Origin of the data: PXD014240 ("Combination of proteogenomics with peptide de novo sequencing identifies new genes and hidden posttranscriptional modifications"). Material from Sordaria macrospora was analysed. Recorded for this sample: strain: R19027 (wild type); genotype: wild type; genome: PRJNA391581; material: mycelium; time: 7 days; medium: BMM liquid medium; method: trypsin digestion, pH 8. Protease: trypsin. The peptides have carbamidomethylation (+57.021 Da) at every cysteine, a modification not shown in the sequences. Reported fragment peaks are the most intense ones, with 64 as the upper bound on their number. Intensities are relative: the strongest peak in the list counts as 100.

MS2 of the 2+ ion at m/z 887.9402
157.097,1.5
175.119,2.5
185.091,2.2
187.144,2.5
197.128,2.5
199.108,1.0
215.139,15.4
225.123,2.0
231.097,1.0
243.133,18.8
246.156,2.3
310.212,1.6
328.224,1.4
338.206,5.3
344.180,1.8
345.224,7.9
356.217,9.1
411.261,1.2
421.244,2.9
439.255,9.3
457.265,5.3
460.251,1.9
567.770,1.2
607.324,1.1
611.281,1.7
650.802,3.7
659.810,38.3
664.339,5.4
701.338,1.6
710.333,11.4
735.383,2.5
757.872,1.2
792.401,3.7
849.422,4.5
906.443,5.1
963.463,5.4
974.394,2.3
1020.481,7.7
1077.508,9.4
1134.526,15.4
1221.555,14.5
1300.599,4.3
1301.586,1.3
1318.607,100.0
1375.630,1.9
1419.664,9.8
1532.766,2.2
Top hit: ELLTPSGGGGGGGAGFDVAR (firm)
Calculated monoisotopic mass: 1773.8646 Da; Precursor mass error: +0.7 ppm; Explained intensity: 94%; Bonds covered: 18 of 19; From protein: Ribosome-interacting GTPase 1 (SMACR_06440, A0A8S8ZH92); Residues: 41-60; Organism: Sordaria macrospora; Residues the ladder does not order: E1-L2
Labelled peaks: 157.097 PS-28 internal | 175.119 y1 | 185.091 PS internal | 199.108 TP internal | 215.139 a2 | 225.123 b2-18 | 243.133 b2 | 246.156 y2 | 328.224 a3 | 338.206 b3-18 | 345.224 y3 | 356.217 b3 | 439.255 b4-18 | 457.265 b4 | 460.251 y4 | 567.770 y14^2+ | 607.324 y5 | 611.281 y15^2+ | 650.802 y16-18^2+ | 659.810 y16^2+ | 664.339 y6 | 701.338 y17-18^2+ | 710.333 y17^2+ | 735.383 y7 | 757.872 y18-18^2+ | 792.401 y8 | 849.422 y9 | 906.443 y10 | 963.463 y11 | 1020.481 y12 | 1077.508 y13 | 1134.526 y14 | 1221.555 y15 | 1300.599 y16-18 | 1301.586 y16-17 | 1318.607 y16 | 1419.664 y17